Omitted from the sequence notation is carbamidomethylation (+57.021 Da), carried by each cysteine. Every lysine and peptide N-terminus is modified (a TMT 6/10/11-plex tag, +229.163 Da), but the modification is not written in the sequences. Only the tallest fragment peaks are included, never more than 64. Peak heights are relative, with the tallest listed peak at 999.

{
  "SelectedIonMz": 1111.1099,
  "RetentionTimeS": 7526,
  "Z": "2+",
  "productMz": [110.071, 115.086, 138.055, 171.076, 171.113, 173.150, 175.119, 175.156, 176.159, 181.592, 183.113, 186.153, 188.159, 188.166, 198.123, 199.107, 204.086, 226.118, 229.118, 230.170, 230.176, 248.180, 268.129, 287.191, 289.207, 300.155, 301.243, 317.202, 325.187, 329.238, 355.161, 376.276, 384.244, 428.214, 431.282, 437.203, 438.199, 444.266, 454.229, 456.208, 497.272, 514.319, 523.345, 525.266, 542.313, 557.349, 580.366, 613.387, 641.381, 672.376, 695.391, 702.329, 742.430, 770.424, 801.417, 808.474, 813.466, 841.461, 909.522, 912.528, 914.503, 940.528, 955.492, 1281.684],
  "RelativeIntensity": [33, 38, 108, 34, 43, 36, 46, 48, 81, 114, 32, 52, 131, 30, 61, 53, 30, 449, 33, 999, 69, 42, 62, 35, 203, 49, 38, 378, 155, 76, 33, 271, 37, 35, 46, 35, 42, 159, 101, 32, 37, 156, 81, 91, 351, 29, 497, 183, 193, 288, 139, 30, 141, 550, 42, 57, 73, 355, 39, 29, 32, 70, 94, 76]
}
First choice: SPQVEAVPTSSTLDGFK - 99%
Modifications: only the fixed ones; Molecular formula: C93[13C]8H163N21[15N]2O32; Monoisotopic mass: 2220.2044 Da; Error: +0.4 ppm; Share of listed intensity explained: 74%; Bond coverage: 12 of 16; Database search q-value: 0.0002; Observed mass: 2220.205 Da; Order taken from the database: P2-Q3, P8-S11
Fragment ions: 376.276 = y1+; 523.345 = y2+; 580.366 = y3+; 695.391 = y4+; 808.474 = y5+; 909.522 = y6+; 1281.684 = y10+; 317.202 = b1+; 542.313 = b3+; 641.381 = b4+; 770.424 = b5+; 841.461 = b6+; 940.528 = b7+; 289.207 = a1+; 514.319 = a3+; 613.387 = a4+; 742.430 = a5+; 813.466 = a6+; 171.113 = int(AV); 198.123 = int(PQ-CO); 199.107 = int(PT); 226.118 = int(PQ); 229.118 = int(VE); 300.155 = int(VEA); 325.187 = int(PQV); 428.214 = int(QVEA); 454.229 = int(PQVE); 525.266 = int(PQVEA); 230.170 = cleaved tag

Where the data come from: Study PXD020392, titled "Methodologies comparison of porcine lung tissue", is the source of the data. The sample under study is from Sus scrofa domesticus. The sample: material: lung tissue; tmt mix: control and hydrogen sulfide inhalation lung samples; fraction: fraction 4. The digesting enzyme was trypsin. Instrument used: Orbitrap Fusion Lumos. Fragmentation used: HCD.